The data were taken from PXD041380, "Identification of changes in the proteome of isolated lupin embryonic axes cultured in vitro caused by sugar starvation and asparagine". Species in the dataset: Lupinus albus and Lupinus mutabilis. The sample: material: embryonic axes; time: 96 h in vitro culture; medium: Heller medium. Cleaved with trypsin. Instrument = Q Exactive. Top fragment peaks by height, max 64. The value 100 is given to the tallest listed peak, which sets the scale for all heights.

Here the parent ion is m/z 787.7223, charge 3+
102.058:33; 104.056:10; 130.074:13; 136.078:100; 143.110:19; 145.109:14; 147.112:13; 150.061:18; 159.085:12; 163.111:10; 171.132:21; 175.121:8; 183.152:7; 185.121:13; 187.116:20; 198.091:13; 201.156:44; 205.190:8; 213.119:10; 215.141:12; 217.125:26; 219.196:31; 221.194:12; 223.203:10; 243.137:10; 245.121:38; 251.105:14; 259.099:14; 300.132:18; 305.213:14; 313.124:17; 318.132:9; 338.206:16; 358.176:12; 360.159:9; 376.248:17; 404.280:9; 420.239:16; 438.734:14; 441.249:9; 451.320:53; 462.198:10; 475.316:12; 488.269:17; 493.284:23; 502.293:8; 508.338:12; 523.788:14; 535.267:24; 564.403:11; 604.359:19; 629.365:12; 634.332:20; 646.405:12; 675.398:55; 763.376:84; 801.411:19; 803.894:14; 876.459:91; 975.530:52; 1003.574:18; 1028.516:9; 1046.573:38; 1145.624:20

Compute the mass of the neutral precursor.
2360.145 Da [(m/z − 1.00728) × 3].

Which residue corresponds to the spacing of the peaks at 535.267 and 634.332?
The gap comes to 99.065. The residue that fits is valine (V), residue mass 99.068.

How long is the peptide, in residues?
The peptide has 18 residues.

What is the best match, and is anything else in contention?
(itraq8)-DDVELVAVNDPFITTDYM
Certainty: 99%

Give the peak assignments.
mz,ion
150.061,y1
313.124,y2
420.239,b1
535.267,b2
634.332,b3
763.376,b4
876.459,b5
975.530,b6
1046.573,b7
1145.624,b8
318.132,internal TTD
104.056,imm M
136.078,imm Y
305.213,cleaved tag

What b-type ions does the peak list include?
b1, b2, b3, b4, b5, b6, b7 and b8.